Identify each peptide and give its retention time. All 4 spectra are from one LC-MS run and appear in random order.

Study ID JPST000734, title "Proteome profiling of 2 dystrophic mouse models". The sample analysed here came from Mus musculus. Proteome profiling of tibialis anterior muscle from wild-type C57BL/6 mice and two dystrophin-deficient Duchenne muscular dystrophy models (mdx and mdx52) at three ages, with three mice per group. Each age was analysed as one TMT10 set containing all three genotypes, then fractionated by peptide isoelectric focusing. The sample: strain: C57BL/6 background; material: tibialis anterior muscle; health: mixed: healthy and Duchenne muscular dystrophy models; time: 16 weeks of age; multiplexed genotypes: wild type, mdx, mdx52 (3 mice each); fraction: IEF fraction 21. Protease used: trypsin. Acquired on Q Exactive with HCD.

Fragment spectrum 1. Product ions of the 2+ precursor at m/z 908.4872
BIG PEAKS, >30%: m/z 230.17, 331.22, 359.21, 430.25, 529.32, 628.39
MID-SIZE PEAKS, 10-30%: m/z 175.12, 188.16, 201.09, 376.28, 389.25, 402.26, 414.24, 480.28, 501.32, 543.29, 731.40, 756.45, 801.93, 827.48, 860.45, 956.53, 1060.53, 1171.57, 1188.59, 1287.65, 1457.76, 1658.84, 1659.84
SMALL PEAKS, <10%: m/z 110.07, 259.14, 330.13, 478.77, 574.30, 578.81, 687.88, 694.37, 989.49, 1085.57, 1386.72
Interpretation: [+229.1629]-EAVVQAEEAAAEITR [confident]
Explained peaks:
| m/z | ion |
|---|---|
| 175.12 | y1+ |
| 389.25 | y3+ |
| 731.40 | y7+ |
| 860.45 | y8+ |
| 989.49 | y9+ |
| 1060.53 | y10+ |
| 1188.59 | y11+ |
| 1287.65 | y12+ |
| 1386.72 | y13+ |
| 1457.76 | y14+ |
| 359.21 | b1+ |
| 430.25 | b2+ |
| 529.32 | b3+ |
| 628.39 | b4+ |
| 756.45 | b5+ |
| 827.48 | b6+ |
| 956.53 | b7+ |
| 1085.57 | b8+ |
| 259.14 | y2-NH3+ |
| 1171.57 | y11-NH3+ |
| 331.22 | a1+ |
| 402.26 | a2+ |
| 501.32 | a3+ |
| 201.09 | internal AE |
| 330.13 | internal AEE |
| 230.17 | tag ion |
tR = 52.6 min

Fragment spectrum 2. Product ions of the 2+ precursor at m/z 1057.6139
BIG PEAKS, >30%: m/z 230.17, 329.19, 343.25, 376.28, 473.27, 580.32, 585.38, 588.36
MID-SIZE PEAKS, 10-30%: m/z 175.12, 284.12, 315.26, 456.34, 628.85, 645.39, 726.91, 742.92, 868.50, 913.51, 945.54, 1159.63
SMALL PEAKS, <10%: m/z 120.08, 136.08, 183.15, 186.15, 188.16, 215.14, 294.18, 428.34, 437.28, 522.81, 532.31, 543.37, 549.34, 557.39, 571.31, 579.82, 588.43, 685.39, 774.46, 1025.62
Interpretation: [+229.1629]-LLEPADM[+15.9949]VLLSVPDK[+229.1629] [confident]
Explained peaks:
| m/z | ion |
|---|---|
| 376.28 | y1+ |
| 588.36 | y3+ |
| 774.46 | y5+ |
| 343.25 | b1+ |
| 456.34 | b2+ |
| 585.38 | b3+ |
| 868.50 | b6+ |
| 315.26 | a1+ |
| 428.34 | a2+ |
| 557.39 | a3+ |
| 1025.62 | precursor-CH4SO++ |
| 284.12 | internal PAD |
| 230.17 | tag ion |
tR = 58.7 min

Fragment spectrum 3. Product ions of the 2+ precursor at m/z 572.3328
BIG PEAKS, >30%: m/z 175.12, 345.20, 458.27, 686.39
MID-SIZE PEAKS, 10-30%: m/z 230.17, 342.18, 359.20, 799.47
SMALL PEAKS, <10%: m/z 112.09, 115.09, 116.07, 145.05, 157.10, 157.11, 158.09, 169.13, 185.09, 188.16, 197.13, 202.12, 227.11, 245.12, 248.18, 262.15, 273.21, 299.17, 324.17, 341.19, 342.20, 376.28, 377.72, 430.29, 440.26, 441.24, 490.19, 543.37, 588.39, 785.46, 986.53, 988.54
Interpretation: [+229.1629]-DLLDVPSR [confident]
Explained peaks:
| m/z | ion |
|---|---|
| 175.12 | y1+ |
| 262.15 | y2+ |
| 359.20 | y3+ |
| 799.47 | y7+ |
| 345.20 | b1+ |
| 686.39 | b4+ |
| 785.46 | b5+ |
| 157.11 | y1-H2O+ |
| 158.09 | y1-NH3+ |
| 245.12 | y2-NH3+ |
| 341.19 | y3-H2O+ |
| 342.18 | y3-NH3+ |
| 440.26 | y4-H2O+ |
| 441.24 | y4-NH3+ |
| 430.29 | a2+ |
| 543.37 | a3+ |
| 157.10 | internal PS-CO |
| 169.13 | internal VP-CO |
| 185.09 | internal PS |
| 197.13 | internal VP |
| 342.20 | internal LLD |
| 112.09 | immonium R-NH3 |
| 230.17 | tag ion |
tR = 44.1 min

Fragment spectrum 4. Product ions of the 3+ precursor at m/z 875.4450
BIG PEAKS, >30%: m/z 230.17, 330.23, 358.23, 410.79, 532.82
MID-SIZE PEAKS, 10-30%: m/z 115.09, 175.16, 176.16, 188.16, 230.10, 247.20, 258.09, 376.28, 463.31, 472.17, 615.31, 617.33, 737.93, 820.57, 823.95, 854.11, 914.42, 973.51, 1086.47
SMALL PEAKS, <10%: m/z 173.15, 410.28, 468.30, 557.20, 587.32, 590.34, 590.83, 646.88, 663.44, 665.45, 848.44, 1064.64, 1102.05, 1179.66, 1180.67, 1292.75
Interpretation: [+229.1629]-QPC[+57.0215]PSDGDM[+15.9949]VIDEDK[+229.1629]SK[+229.1629] [confident]
Explained peaks:
| m/z | ion |
|---|---|
| 376.28 | y1+ |
| 463.31 | y2+ |
| 820.57 | y3+ |
| 410.79 | y3++ |
| 468.30 | y4++ |
| 1064.64 | y5+ |
| 532.82 | y5++ |
| 1179.66 | y6+ |
| 590.34 | y6++ |
| 1292.75 | y7+ |
| 646.88 | y7++ |
| 358.23 | b1+ |
| 615.31 | b3+ |
| 914.42 | b6+ |
| 1086.47 | b8+ |
| 330.23 | a1+ |
| 587.32 | a3+ |
| 854.11 | precursor-CH4SO+++ |
| 230.10 | internal PC[+57.0215]-CO |
| 258.09 | internal PC[+57.0215] |
| 472.17 | internal PSDGD |
| 557.20 | internal PC[+57.0215]PSD |
| 230.17 | tag ion |
| 590.83 | y6++ M+1 |
| 1180.67 | y6+ M+1 |
tR = 33.7 min